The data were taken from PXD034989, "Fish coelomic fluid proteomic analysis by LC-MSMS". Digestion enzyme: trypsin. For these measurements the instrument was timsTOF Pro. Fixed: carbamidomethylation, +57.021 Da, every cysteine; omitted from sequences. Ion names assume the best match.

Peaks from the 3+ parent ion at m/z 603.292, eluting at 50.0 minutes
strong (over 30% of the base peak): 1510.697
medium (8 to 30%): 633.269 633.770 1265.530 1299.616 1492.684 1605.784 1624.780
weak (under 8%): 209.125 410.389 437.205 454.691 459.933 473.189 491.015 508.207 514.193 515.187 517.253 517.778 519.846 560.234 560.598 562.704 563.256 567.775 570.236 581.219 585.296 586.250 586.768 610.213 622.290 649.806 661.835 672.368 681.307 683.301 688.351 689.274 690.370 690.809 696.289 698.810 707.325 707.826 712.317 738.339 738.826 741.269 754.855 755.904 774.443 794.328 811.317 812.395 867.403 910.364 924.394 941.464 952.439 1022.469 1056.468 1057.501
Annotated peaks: 473.19 [int. DEID] | 570.24 [int. PDEID] | 585.30 [y10^2+] | 649.81 [y11^2+] | 690.37 [y6] | 698.81 [y12-NH3^2+] | 707.33 [y12^2+] | 707.83 [y12^2+ M+1] | 812.40 [y14^2+] | 867.40 [b8] | 941.46 [y8] | 1492.68 [y13-H2O] | 1510.70 [y13] | 1605.78 [y14-H2O]
Candidates, best first:
#1 SPLPDEIDHNSIEDVK (0.90)
Modified residues: none | Elemental formula: C77H122N20O30 | Share of listed intensity explained: 49% | Measured neutral mass: 1806.854 Da